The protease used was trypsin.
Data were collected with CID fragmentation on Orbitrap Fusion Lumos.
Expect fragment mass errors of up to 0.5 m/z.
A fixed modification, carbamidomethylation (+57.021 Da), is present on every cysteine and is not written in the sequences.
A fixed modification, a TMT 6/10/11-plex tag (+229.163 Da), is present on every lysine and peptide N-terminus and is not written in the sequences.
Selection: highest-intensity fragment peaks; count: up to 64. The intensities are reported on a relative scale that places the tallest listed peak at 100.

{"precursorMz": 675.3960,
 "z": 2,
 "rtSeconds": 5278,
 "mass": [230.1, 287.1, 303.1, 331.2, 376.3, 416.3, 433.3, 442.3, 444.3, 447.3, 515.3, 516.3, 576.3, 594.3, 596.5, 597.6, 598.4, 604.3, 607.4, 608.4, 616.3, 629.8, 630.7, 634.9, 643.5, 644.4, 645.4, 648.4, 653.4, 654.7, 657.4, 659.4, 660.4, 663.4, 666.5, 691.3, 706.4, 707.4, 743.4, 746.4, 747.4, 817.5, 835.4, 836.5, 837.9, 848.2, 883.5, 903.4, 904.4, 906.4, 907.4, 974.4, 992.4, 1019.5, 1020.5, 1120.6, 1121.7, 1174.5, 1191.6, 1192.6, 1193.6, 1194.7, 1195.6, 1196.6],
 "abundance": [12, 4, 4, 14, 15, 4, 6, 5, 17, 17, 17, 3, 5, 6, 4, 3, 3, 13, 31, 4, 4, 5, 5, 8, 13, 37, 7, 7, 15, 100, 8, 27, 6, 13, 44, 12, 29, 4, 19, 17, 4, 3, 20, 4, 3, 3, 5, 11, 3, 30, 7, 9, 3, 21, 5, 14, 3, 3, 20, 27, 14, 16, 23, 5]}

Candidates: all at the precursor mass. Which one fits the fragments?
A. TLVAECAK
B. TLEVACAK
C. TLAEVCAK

Best fit: C

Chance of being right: 99%
Identified fragments: 376.3 y1; 447.3 y2; 607.4 y3; 706.4 y4; 835.4 y5; 906.4 y6; 1019.5 y7; 331.2 b1; 444.3 b2; 515.3 b3; 644.4 b4; 743.4 b5; 903.4 b6; 974.4 b7; 817.5 y5-H2O; 303.1 a1; 416.3 a2; 616.3 a4; 666.5 precursor-H2O++; 516.3 b3 13C; 608.4 y3 13C; 645.4 b4 13C; 707.4 y4 13C; 836.5 y5 13C; 904.4 b6 13C; 907.4 y6 13C; 1020.5 y7 13C